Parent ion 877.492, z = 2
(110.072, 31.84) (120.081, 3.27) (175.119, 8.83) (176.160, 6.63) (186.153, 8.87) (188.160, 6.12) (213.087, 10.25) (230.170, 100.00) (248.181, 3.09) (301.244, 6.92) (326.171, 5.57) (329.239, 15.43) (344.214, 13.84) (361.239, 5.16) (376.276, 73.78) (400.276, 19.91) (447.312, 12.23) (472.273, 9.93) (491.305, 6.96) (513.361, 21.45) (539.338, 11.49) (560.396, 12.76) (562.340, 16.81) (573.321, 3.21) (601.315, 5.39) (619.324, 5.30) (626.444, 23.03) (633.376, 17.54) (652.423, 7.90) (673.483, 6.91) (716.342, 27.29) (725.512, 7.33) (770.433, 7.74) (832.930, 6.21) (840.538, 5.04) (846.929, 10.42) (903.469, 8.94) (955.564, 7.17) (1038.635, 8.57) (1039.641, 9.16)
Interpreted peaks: 376.276 y1 +K[TMT6plex]; 539.338 y2 +Y; 652.423 y3 +L; 1038.635 y7; 344.214 b1 +[TMT6plex]-N; 472.273 b2 +Q; 601.315 b3 +E; 716.342 b4 +N[Deamidated]; 573.321 a3; 230.170 cleaved tag; 1039.641 y7 13C
Likeliest peptide: [TMT6plex]-NQEN[Deamidated]ISSVLYK[TMT6plex]
Match confidence: 50%
Alternative assignments: [TMT6plex]-NQEN[Deamidated]LSSVLYK[TMT6plex] - 50%
Mass alone cannot separate the I and L versions.
Measured neutral mass: 1752.969 Da

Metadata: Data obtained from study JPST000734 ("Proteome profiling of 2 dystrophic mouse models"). The sample was prepared from Mus musculus. The proteins had been digested by trypsin. Instrument and fragmentation method: Q Exactive, HCD.